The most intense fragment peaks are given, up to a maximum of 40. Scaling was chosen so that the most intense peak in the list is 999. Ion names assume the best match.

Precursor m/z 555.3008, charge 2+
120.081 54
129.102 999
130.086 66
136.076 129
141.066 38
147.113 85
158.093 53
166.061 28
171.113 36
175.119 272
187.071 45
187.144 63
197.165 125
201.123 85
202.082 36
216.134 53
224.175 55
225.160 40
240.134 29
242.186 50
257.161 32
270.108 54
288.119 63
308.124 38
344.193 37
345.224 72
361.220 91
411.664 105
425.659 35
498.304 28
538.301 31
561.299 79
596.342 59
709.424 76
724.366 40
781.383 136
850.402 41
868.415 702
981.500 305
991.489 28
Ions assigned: [(175.119, "y1"), (361.220, "y3"), (561.299, "y5"), (724.366, "y6"), (781.383, "y7"), (868.415, "y8"), (981.500, "y9"), (242.186, "b2"), (158.093, "y1-NH3"), (257.161, "y2-NH3"), (344.193, "y3-NH3"), (850.402, "y8-H2O"), (224.175, "b2-H2O"), (225.160, "b2-NH3"), (201.123, "int(LS)"), (270.108, "int(AES-H2O)"), (288.119, "int(AES)"), (308.124, "int(SGY)"), (136.076, "Imm-Y")]
ID: KLSGYAESVR (very strong)
Mods: none | Theoretical neutral mass: 1108.5877 Da | Precursor mass error: -0.6 ppm | Matched intensity: 52% | Source protein: Methyl-accepting transducer domain-containing protein (TDE_2585, Q73K32) | Residues: 474-483 | Residues the ladder does not order: A6-E7, S8-V9

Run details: Biological source: Treponema denticola ATCC 35405. Digestion of the proteins employed trypsin. The instrument used was Q Exactive.